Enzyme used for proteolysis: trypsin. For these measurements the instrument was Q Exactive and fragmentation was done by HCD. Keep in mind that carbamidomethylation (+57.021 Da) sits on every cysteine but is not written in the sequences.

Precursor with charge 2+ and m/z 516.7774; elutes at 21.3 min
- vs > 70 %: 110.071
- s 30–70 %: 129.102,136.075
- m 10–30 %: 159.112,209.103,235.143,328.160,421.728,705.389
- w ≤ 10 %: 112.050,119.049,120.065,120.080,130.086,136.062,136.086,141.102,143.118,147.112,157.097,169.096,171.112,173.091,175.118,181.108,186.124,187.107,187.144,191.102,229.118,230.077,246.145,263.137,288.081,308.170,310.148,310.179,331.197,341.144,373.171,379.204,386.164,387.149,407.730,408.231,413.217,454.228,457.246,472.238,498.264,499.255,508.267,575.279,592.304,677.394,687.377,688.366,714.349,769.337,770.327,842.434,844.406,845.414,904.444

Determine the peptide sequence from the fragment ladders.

A precursor at m/z 516.7774 with charge 2+ means a neutral mass of 1031.540 Da.

The y series goes from the C-terminus, and its starting value is water plus a proton (19.018):
y1 120.065: +101.047 = T
y2 191.102: +71.037 = A
y3 328.160: +137.058 = H
y5 498.264: +170.104 = tentatively A + V, or G + L/I, order unknown
y 904.444: +406.180 = a gap that this step does not resolve
From the final y ion to the full peptide (MH+): 128.10 = K

The b ladder begins at 1.007 (a proton) and is read from the N-terminus:
b2 186.124: +185.117 = tentatively G + K, order unknown
b 592.304: +406.180 = a gap that this step does not resolve
b 705.389: +113.085 = L/I
Subtracting water and the last b ion from MH+: 309.15 = a gap that this step does not resolve

From b 186.124, y 904.444 and the neutral mass: 57.01 = G
From b 186.124, y 498.264 and the neutral mass: 349.17 = a gap that this step does not resolve
From b 592.304, y 498.264 and the neutral mass: 57.01 = G

The steps fix KG<gap 349.17>GLHAT, where a mass stands for residues that they leave open. L = Leu or Ile.

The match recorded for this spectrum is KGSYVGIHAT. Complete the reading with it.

The gap of 349.17 is SYV, calculated 349.164.
Total: 1031.540 Da calculated, 1031.540 Da from the precursor.

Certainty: near certain, 99%
Peak assignments: y1 +T 120.065 | y2 +A 191.102 | y3 +H 328.160 | y5 +GI 498.264 | y9 904.444 | b2 +KG 186.124 | b6 592.304 | b7 +I 705.389 | b8(2+) +H 421.728 | b9(2+) +A 457.246 | y2-H2O 173.091 | y3-H2O 310.148 | b2-NH3 169.096 | b6-NH3 575.279 | b7-H2O 687.377 | b7-NH3 688.366 | b8-NH3(2+) 413.217 | a7 677.394 | p-NH3(2+) 508.267 | internal-VG-CO 129.102 | internal-GI-CO 143.118 | internal-VG 157.097 | internal-GI 171.112 | internal-HA-CO 181.108 | internal-HA 209.103 | internal-YV-CO 235.143 | internal-YV 263.137 | internal-GIH 308.170 | internal-GIHA 379.204 | imm(H) 110.071 | imm(Y) 136.075